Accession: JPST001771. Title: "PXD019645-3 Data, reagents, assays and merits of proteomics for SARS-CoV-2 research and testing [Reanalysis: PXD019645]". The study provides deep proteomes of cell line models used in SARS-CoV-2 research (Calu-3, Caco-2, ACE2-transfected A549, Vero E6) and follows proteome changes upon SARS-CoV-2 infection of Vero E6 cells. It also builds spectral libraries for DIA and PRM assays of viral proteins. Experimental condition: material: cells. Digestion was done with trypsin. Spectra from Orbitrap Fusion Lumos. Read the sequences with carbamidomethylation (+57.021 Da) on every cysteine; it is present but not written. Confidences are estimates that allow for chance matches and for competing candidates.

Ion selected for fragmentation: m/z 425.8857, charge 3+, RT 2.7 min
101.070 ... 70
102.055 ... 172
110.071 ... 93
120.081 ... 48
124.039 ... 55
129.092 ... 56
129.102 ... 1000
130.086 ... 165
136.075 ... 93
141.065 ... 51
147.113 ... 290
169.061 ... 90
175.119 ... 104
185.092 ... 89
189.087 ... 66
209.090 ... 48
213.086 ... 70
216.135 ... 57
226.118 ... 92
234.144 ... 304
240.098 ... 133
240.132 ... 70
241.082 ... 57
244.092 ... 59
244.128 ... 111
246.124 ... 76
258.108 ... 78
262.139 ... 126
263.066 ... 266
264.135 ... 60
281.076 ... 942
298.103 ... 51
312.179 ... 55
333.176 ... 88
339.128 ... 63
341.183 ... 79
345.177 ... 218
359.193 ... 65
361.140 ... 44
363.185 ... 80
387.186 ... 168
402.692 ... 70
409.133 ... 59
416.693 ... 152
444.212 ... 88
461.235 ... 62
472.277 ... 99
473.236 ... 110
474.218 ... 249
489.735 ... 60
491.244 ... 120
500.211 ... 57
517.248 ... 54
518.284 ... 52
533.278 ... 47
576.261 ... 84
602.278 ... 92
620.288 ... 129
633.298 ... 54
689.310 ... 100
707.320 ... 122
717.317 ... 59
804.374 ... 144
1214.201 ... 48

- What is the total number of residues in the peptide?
  Length: 11 residues.

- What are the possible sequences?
  IKETPSEQESK
Estimated confidence: 99%
Lower-ranked matches: -

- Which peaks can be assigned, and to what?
  147.113 y1+, 234.144 y2+, 363.185 y3+, 491.244 y4+, 246.124 y4++, 620.288 y5+, 707.320 y6+, 804.374 y7+, 402.692 y7++, 472.277 b4+, 129.102 y1-H2O+, 130.086 y1-NH3+, 216.135 y2-H2O+, 345.177 y3-H2O+, 473.236 y4-H2O+, 474.218 y4-NH3+, 602.278 y5-H2O+, 689.310 y6-H2O+, 444.212 y8-H2O++, 341.183 internal KET-H2O, 359.193 internal KET, 101.070 immonium Q, 102.055 immonium E

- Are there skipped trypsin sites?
  1, namely after K2.

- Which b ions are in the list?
  b4.

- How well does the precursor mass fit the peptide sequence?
  Against the calculated m/z of 425.8857, the error is -0.1 ppm.

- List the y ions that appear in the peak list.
  y1, y2, y3, y4, y5, y6 and y7.